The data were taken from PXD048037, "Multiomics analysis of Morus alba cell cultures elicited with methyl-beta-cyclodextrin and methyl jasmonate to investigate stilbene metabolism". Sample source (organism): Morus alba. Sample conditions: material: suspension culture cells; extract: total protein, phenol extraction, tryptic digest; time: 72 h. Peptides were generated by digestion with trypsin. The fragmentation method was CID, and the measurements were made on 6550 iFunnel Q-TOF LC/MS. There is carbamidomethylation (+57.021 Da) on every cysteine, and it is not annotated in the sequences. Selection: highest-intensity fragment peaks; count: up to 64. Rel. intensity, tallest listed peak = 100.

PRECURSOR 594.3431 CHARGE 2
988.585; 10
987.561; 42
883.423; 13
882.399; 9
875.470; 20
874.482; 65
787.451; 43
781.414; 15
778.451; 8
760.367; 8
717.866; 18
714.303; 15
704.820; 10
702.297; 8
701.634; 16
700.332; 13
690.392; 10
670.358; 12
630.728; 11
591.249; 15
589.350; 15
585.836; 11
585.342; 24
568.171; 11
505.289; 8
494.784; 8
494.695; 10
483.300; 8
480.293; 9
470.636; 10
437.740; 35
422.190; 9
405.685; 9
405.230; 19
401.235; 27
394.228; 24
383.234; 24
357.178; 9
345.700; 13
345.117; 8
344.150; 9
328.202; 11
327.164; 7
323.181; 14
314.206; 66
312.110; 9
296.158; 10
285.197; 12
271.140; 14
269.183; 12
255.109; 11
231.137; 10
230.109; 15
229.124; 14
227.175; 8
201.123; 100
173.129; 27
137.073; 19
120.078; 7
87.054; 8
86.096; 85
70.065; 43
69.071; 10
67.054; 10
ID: SLLSPTAIMVR (0.99)
PTMs: none | Bonds covered: 6 of 10 | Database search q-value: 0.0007 | Protein: Red chlorophyll catabolite reductase (L484_011073, W9QU20) | Residues: 204-214 | Precursor neutral mass: 1186.672 Da | Order taken from the database: S1-L2, A7-I8, M9-R11
Assigned peaks: 70.065 (imm(P)) | 86.096 (imm(L/I)) | 173.129 (a(2)) | 201.123 (b(2)) | 227.175 (int. LL) | 314.206 (b(3)) | 345.700 (y(6)++) | 357.178 (int. SPTA) | 383.234 (b(4)-H2O) | 394.228 (y(7)++) | 401.235 (b(4)) | 405.230 (y(3)) | 437.740 (y(8)++) | 585.342 (precursor-H2O++) | 585.836 (precursor-NH3++) | 589.350 (y(5)) | 690.392 (y(6)) | 787.451 (y(7)) | 874.482 (y(8)) | 987.561 (y(9))